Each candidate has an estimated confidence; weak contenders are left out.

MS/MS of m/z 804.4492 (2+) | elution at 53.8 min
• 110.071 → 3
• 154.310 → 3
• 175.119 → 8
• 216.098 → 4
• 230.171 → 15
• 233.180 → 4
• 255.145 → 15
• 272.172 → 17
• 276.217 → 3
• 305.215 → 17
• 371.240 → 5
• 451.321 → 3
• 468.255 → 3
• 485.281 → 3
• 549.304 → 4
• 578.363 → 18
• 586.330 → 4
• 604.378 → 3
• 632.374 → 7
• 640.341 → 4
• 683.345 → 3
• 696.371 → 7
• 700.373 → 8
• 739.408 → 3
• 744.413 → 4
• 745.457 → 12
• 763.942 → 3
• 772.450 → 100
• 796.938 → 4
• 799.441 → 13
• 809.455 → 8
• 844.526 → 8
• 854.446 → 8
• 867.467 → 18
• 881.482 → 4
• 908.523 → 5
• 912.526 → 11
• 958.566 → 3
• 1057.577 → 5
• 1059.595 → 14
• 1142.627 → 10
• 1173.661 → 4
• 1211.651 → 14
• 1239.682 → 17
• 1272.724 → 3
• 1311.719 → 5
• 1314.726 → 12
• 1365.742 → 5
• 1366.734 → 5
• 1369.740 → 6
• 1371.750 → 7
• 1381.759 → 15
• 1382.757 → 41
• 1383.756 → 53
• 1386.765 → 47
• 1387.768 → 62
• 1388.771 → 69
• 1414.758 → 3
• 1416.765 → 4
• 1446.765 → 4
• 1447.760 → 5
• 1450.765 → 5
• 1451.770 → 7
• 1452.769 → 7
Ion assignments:
175.119: y1
255.145: y2-17
272.172: y2
305.215: whole tag
371.240: y3
468.255: y4-17
485.281: y4
549.304: b2
586.330: y5
632.374: b3-64
683.345: y6-17
696.371: b3
700.373: y6
745.457: b4-64
772.450: precursor-64^2+
799.441: y7
809.455: b4
844.526: b5-64
908.523: b5
912.526: y8
958.566: b6-64
1059.595: y9
1142.627: y10-64
1173.661: b8-64
1272.724: b9-64
Proposed sequence: [TMTpro]-PM[Oxidation]FIVNTNVPR - confident
Mods: a TMTpro tag on the N-terminus and oxidation on M2
Formula: C66[13C]7H119N17[15N]2O19S
Error: +0.8 ppm
Explained intensity: 37%
Bond coverage: 9 of 10
Protein's organism: Homo sapiens
Observed mass: 1606.884 Da
Order not fixed by the main ion series: P1-M2

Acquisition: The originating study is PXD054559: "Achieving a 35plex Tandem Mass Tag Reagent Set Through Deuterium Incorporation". Material from Homo sapiens was analysed. Experimental condition: material: cells. The proteins had been digested by trypsin. MS2 fragmentation method: HCD.